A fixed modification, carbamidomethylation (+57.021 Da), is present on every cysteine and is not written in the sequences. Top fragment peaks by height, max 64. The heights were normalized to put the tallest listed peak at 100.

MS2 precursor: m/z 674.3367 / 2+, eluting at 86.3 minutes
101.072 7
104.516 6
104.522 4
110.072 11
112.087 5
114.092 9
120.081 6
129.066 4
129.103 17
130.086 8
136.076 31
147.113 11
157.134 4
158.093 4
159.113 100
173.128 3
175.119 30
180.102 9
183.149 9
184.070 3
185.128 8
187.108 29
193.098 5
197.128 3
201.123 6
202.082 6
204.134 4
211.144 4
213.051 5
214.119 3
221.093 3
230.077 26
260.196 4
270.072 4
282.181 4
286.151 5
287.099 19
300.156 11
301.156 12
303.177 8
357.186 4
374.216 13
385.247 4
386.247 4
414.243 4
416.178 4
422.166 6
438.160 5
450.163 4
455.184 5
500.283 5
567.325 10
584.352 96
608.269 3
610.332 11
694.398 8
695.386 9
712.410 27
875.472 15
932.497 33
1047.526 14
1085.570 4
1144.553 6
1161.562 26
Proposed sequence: SVNDGYQPLAQR (0.99)
Molecular formula: C57H90N18O20
Theoretical neutral mass: 1346.6579 Da
Precursor error: +0.7 ppm
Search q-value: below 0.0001
Source protein: N-acetyltransferase YedL (L490_4867, A0ABR4RGG4)
Protein positions: 207-218
Taxon: Bordetella bronchiseptica
Neutral mass: 1346.659 Da
Annotation: 175.12 [y(1)+], 303.18 [y(2)+], 374.22 [y(3)+], 584.35 [y(5)+], 712.41 [y(6)+], 875.47 [y(7)+], 932.50 [y(8)+], 1047.53 [y(9)+], 1161.56 [y(10)+], 187.11 [b(2)+], 416.18 [b(4)+], 158.09 [y(1)-NH3+], 286.15 [y(2)-NH3+], 357.19 [y(3)-NH3+], 567.33 [y(5)-NH3+], 695.39 [y(6)-NH3+], 455.18 [b(5)-H2O+], 159.11 [a(2)+], 157.13 [internal-LA-CO], 183.15 [internal-PL-CO], 185.13 [internal-LA], 193.10 [internal-GY-CO], 202.08 [internal-ND-CO], 211.14 [internal-PL], 214.12 [internal-VN], 221.09 [internal-GY], 230.08 [internal-ND], 282.18 [internal-PLA], 287.10 [internal-NDG], 450.16 [internal-NDGY], 101.07 [Imm-Q], 112.09 [Imm-R-NH3], 136.08 [Imm-Y]

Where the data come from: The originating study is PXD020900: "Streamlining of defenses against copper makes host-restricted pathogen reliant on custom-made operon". The sample derives from Bordetella bronchiseptica. Proteolytic enzyme: trypsin. MS instrument: Q Exactive.